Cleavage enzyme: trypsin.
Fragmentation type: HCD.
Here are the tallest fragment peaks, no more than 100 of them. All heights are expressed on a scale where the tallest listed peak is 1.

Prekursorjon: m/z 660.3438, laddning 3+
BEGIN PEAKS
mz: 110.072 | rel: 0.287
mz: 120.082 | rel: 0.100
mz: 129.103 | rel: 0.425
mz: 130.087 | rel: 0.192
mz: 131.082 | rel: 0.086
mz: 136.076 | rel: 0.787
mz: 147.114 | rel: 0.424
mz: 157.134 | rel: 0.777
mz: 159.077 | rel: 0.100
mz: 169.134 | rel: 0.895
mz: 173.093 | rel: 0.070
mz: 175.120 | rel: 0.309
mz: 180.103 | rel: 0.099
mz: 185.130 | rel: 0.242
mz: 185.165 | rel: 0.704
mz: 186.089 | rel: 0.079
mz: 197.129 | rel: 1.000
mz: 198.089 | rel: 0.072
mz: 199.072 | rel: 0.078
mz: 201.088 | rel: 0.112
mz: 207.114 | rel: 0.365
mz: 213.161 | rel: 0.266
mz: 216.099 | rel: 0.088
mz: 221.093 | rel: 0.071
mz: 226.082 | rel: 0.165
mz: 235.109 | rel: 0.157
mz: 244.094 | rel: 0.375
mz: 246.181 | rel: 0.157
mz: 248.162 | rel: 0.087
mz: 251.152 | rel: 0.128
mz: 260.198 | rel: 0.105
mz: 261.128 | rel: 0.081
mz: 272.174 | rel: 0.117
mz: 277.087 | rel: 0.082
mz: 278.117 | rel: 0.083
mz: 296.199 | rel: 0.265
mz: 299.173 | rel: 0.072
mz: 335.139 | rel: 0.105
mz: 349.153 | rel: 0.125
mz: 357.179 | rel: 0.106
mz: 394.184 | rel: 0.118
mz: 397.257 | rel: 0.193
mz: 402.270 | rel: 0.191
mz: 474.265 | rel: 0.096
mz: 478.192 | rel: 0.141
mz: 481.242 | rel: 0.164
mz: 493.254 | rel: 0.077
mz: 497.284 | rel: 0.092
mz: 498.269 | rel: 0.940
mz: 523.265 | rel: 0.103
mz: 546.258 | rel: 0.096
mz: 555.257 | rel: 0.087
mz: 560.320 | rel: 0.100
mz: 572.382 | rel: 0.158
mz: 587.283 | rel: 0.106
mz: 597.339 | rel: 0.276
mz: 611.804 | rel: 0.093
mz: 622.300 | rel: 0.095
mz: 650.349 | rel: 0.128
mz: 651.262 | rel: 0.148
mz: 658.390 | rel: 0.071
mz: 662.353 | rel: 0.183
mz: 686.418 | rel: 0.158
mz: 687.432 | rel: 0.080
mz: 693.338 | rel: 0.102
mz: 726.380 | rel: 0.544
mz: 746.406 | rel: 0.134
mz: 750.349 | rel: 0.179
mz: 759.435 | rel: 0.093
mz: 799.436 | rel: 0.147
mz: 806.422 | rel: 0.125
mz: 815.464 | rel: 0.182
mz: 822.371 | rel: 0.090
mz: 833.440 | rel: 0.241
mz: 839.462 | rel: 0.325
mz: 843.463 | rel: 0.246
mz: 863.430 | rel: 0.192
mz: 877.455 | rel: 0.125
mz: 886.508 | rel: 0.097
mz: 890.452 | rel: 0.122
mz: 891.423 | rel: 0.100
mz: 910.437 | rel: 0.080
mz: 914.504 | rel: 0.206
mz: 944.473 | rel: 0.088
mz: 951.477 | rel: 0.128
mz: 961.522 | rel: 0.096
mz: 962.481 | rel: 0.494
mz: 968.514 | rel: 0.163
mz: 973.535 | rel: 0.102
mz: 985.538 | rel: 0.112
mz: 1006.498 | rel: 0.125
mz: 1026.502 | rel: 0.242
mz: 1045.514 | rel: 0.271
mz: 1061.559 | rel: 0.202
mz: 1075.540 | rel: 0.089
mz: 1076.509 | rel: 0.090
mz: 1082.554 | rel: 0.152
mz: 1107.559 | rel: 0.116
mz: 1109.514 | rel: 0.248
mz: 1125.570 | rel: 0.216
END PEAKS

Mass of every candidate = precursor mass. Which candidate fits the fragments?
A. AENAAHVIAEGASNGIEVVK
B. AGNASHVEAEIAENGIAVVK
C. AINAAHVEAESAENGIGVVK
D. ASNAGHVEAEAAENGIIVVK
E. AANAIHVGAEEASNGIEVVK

C
Match counts for b and y ions: 8 for A, 3 for B, 13 for C, 3 for D and 2 for E.

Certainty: confident
Peak labels: 147.114 = y1 +K; 246.181 = y2 +V; 402.270 = y4 +GV; 572.382 = y6 +GI; 686.418 = y7 +N; 815.464 = y8 +E; 886.508 = y9 +A; 973.535 = y10 +S; 185.130 = b2 +AI; 299.173 = b3 +N; 806.422 = b8; 877.455 = b9 +A; 1006.498 = b10 +E; 129.103 = y1-H2O; 130.087 = y1-NH3; 1076.509 = b11-NH3; 157.134 = a2; 110.072 = imm(H)